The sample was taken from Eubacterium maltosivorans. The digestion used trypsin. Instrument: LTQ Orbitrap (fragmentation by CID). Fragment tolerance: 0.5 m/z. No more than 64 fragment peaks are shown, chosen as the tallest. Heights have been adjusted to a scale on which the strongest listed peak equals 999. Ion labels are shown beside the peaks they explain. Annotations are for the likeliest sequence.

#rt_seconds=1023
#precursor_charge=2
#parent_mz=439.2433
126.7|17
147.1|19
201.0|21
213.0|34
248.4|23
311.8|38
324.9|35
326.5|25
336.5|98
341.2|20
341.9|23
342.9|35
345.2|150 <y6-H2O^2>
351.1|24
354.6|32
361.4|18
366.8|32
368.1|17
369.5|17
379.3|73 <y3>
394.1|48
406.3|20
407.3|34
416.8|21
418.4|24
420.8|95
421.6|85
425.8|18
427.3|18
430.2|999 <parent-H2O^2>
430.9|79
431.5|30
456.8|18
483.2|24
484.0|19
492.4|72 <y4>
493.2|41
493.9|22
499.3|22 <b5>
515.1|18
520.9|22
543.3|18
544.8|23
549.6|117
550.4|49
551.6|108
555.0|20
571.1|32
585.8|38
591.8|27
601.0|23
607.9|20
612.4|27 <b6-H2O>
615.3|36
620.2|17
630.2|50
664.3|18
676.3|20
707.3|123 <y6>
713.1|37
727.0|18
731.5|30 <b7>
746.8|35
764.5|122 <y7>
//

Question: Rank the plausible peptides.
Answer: LGSQIMTK
Est. probability: 99%

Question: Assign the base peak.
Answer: Peak at m/z 430.2, assigned parent-H2O^2: the whole peptide after loss of water.

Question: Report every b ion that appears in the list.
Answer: b5 and b7.